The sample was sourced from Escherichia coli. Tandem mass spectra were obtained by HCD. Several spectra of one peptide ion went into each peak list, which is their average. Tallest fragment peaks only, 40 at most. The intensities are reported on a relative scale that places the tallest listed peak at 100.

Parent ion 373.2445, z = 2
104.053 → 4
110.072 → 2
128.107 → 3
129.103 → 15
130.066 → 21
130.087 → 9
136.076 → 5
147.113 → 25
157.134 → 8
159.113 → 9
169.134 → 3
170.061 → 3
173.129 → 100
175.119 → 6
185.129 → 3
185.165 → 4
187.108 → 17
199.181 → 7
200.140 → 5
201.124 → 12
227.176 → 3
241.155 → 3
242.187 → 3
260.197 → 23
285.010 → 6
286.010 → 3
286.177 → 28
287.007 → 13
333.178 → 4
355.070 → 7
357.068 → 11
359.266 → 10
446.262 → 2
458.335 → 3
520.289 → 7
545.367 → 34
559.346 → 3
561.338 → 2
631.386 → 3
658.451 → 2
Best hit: SLSVVIK
Certainty: 99%
Molecular formula: C34H64N8O10; Monoisotopic mass: 744.4745 Da; Explained intensity: 67%; Bond coverage: 6 of 6; Residues the ladder does not order: none
Marked peaks: y1 147.113, y2 260.197, y3 359.266, y4 458.335, y5 545.367, y6 658.451, b2 201.124, y1-H2O 129.103, y1-NH3 130.087, y2-H2O 242.187, a2 173.129, int(SV-CO) 159.113, int(SV) 187.108, int(SVV) 286.177